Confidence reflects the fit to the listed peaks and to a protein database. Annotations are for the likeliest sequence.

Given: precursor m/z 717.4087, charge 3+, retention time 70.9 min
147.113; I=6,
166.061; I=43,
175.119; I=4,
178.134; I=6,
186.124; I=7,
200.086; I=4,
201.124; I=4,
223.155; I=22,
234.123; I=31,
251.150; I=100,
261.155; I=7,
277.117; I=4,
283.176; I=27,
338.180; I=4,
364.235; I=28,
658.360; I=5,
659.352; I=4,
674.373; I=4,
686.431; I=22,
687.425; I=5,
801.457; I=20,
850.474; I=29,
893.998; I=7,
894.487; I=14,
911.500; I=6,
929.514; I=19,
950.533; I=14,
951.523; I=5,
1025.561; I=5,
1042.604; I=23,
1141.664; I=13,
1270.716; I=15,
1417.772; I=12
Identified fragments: 147.113 is y1 +K, 261.155 is y2 +N, 686.431 is y6, 801.457 is y7 +D, 929.514 is y8 +Q, 1042.604 is y9 +L, 1141.664 is y10 +V, 1270.716 is y11 +E, 1417.772 is y12 +F, 850.474 is y15++ +PGK, 893.998 is y16++ +S, 950.533 is y17++ +L, 251.150 is b2 +IH, 364.235 is b3 +L, 911.500 is y8-H2O, 1025.561 is y9-NH3, 223.155 is a2, 186.124 is int(GK), 201.124 is int(LS), 277.117 is int(FE), 283.176 is int(PGK), 338.180 is int(HLS), 658.360 is int(PGKFEV)
Putative peptide: IHLSPGKFEVLQDGRLVNK 99%
Modifications: none
Chemical formula: C97H160N28O27
Theoretical neutral mass: 2149.2008 Da
Matched intensity: 77%
Bond coverage: 12 of 18
Organism: Equus caballus
Measured neutral mass: 2149.204 Da

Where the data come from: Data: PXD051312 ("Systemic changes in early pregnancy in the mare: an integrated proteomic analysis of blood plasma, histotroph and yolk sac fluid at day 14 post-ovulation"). Origin (species): Equus caballus. Proteolysis: trypsin. Ions fragmented via HCD.